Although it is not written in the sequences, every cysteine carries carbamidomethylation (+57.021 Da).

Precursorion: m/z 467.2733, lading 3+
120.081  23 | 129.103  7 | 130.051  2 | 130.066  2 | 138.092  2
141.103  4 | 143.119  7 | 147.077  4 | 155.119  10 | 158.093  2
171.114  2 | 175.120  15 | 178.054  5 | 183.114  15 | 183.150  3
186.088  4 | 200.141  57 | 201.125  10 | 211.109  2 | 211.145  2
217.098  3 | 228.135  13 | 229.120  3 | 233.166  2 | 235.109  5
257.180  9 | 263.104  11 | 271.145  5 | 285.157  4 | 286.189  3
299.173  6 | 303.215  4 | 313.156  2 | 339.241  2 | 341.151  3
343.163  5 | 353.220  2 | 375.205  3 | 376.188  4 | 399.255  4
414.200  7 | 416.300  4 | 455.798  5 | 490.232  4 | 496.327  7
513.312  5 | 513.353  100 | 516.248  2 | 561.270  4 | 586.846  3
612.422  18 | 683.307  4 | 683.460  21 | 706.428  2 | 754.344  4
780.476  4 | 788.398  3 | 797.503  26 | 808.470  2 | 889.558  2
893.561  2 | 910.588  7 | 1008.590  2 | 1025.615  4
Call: NLFDLNAVPIKR
Reliability: 99%
PTMs: none
Precursor mass error: -0.2 ppm
Taxon: Kuenenia stuttgartiensis
Order not shown by the fragments: N1-L2
Fragment assignments: y1 +R = 175.12 | y2 +K = 303.22 | y3 +I = 416.30 | y4 +P = 513.35 | y4++ = 257.18 | y5 +V = 612.42 | y6 +A = 683.46 | y7 +N = 797.50 | y7++ = 399.26 | y8 +L = 910.59 | y8++ = 455.80 | y9 +D = 1025.62 | y9++ = 513.31 | y10++ +F = 586.85 | b2 +NL = 228.14 | b3 +F = 375.21 | b4 +D = 490.23 | b7 +LNA = 788.40 | y1-NH3 = 158.09 | y2-NH3 = 286.19 | y4-NH3 = 496.33 | y7-NH3 = 780.48 | y8-NH3 = 893.56 | y9-NH3 = 1008.59 | b2-NH3 = 211.11 | a2 = 200.14 | internal AV-CO = 143.12 | internal AV = 171.11 | internal PI-CO = 183.15 | internal NA = 186.09 | internal DL-CO = 201.13 | internal PI = 211.15 | internal DL = 229.12 | internal FD-CO = 235.11 | internal FD = 263.10 | internal NAV = 285.16 | internal LNA = 299.17 | internal PIK = 339.24 | internal DLN = 343.16 | internal LFD = 376.19 | internal DLNA = 414.20 | F immonium = 120.08

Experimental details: This sample is of Candidatus Kuenenia stuttgartensis origin. The sample: run type: fraction series; strain: CSTR1; material: cell extract; extract: size exclusion fraction F3 (0.5 mL); fraction: F3. Proteins were subjected to digestion with trypsin. The instrument was Orbitrap Fusion, and the fragmentation method was HCD.